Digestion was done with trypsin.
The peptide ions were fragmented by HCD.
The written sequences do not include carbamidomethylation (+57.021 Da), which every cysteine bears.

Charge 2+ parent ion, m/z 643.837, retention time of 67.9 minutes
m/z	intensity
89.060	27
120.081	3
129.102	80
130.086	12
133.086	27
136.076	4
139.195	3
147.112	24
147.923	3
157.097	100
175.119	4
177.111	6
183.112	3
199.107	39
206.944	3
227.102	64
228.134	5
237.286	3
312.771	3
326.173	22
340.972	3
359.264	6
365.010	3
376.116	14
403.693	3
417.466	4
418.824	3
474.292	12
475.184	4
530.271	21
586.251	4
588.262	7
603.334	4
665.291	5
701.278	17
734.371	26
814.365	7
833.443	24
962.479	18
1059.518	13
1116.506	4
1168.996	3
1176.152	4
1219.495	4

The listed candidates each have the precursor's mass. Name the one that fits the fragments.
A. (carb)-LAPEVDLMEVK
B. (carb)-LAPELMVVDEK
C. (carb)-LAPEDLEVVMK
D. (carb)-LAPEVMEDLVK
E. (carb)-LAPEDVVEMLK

(carb)-LAPEVMEDLVK, listed as D. Matching the b and y ions to the spectrum gives 8 for A, 7 for B, 7 for C, 11 for D and 7 for E.

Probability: 99%
Fragment matches: 129.102 (a1), 130.086 (y1-NH3), 147.112 (y1), 157.097 (b1), 199.107 (PE-CO internal), 227.102 (PE internal), 228.134 (b2), 359.264 (y3), 376.116 (MED internal), 474.292 (y4), 475.184 (VMED internal), 530.271 (y9²⁺), 586.251 (PEVME internal), 603.334 (y5), 701.278 (PEVMED internal), 734.371 (y6), 833.443 (y7), 962.479 (y8), 1059.518 (y9)